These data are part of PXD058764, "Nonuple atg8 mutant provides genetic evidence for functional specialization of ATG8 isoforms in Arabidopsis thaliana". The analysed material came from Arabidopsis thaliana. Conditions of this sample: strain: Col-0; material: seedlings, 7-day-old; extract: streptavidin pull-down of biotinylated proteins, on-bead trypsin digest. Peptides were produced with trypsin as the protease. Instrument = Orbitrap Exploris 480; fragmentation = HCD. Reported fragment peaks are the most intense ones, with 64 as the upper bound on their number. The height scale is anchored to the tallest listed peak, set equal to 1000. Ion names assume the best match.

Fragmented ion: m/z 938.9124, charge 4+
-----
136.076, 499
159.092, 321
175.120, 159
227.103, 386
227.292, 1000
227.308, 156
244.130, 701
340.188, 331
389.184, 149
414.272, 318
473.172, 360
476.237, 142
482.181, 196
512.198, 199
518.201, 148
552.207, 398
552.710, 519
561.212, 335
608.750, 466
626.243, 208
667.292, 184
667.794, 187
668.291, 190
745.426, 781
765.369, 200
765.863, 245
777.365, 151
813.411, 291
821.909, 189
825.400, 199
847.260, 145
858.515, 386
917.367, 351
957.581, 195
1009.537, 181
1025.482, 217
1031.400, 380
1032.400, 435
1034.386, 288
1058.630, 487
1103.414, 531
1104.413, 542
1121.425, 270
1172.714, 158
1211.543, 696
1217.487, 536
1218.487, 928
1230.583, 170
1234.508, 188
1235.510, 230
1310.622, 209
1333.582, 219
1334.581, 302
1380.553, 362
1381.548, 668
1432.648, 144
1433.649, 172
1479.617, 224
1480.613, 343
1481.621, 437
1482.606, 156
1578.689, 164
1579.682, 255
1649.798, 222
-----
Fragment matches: y4 = 476.237; y7 +ETA = 777.365; y7++ = 389.184; y9 +TF = 1025.482; y11 +GE = 1211.543; y12 +V = 1310.622; y15 +PEL = 1649.798; y15++ = 825.400
Best match: QASGEGNAASATIQEEDDDDVPELVGETFETAAEEK
Posterior probability: 0.60